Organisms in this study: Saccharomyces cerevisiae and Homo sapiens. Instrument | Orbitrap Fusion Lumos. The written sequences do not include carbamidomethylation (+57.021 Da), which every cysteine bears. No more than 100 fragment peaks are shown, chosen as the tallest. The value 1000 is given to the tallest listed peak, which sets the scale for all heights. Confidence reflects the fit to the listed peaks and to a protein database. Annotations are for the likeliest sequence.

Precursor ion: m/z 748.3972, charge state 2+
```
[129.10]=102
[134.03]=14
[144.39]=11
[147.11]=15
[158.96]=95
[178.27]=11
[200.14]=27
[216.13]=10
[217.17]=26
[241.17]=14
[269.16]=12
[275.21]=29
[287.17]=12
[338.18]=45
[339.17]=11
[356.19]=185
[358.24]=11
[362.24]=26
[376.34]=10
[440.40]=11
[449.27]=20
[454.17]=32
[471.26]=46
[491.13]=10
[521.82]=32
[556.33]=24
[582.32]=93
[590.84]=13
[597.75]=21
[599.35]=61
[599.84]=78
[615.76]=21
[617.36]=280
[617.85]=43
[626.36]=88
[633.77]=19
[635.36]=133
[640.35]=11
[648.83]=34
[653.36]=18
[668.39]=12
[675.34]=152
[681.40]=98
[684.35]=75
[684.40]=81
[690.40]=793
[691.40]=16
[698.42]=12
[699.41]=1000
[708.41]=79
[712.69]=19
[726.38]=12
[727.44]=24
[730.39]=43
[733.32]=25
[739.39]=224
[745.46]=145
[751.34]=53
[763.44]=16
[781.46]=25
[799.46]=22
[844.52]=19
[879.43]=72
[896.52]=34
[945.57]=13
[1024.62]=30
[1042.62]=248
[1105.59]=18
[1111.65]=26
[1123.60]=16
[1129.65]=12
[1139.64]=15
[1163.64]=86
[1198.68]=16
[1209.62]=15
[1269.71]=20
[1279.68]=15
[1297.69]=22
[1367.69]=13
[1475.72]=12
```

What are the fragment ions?
y1-H2O = 129.10; y1 = 147.11; b2 = 200.14; internal SK = 216.13; b3-H2O = 269.16; y2 = 275.21; b3 = 287.17; b4-H3PO4 = 356.19; y3 = 362.24; y4 = 449.27; b4 = 454.17; internal PASSK = 471.26; y10++ = 521.82; y11-H3PO4++ = 556.33; y6-H2O = 599.35; y12-H3PO4++ = 599.84; y6 = 617.36; b13-H3PO4++ = 626.36; y13-H3PO4++ = 635.36; y12++ = 648.83; b7-H3PO4 = 653.36; b13++ = 675.34; y13++ = 684.35; precursor-H3PO4++ = 699.41; y7-H2O = 727.44; b7-H2O = 733.32; precursor-H2O++ = 739.39; y7 = 745.46; b7 = 751.34; b8-H3PO4 = 781.46; y8 = 844.52; b8 = 879.43; y9 = 945.57; y10-H2O = 1024.62; y10 = 1042.62; y11-H3PO4 = 1111.65; b12-H3PO4 = 1123.60; y12-H3PO4 = 1198.68; y11 = 1209.62; y13-H3PO4 = 1269.71; y13 = 1367.69

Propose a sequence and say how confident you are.
KASS[+79.9663]PTVKPASSKK, probability 0.98

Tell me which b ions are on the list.
b2, b3, b4, b7, b8 and b13.

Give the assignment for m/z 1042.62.
The ion observed at m/z 1042.62 is y10. It represents the last 10 residues (PTVKPASSKK), charge 1+.